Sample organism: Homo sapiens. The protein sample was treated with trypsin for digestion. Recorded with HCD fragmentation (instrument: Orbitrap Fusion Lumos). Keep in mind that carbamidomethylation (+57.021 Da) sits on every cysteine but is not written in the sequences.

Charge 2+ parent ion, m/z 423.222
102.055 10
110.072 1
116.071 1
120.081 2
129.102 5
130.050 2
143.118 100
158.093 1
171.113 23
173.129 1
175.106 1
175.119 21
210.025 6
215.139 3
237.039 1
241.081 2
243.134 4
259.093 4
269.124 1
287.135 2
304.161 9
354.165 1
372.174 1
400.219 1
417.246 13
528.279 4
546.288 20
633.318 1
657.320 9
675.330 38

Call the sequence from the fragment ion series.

Converting the precursor at m/z 423.222 (2+) to neutral mass gives 844.429 Da.

y series | from C-terminus | start H2O + H+ (19.018):
y1 175.119: +156.101 = R
y2 304.161: +129.042 = E
y3 417.246: +113.085 = L/I
y4 546.288: +129.042 = E
y5 675.330: +129.042 = E
Gap between the last y ion and the whole peptide (MH+): 170.11 = a gap that fits A + V, or G + L/I (order open)

Sequence with mass gaps: [170.11 Da]EELER. Each L may be isoleucine.

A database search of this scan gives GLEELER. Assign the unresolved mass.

The gap of 170.11 is GL, calculated 170.106.
The whole peptide comes to 844.429 Da, against 844.429 measured.

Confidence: 0.99
Fragment matches: E immonium 102.055; a2 143.118; y1-NH3 158.093; b2 171.113; y1 175.119; LE-CO internal 215.139; EE-H2O internal 241.081; LE internal 243.134; EE internal 259.093; y2-NH3 287.135; y2 304.161; LEE-H2O internal 354.165; LEE internal 372.174; y3-NH3 400.219; y3 417.246; y4-H2O 528.279; y4 546.288; y5-H2O 657.320; y5 675.330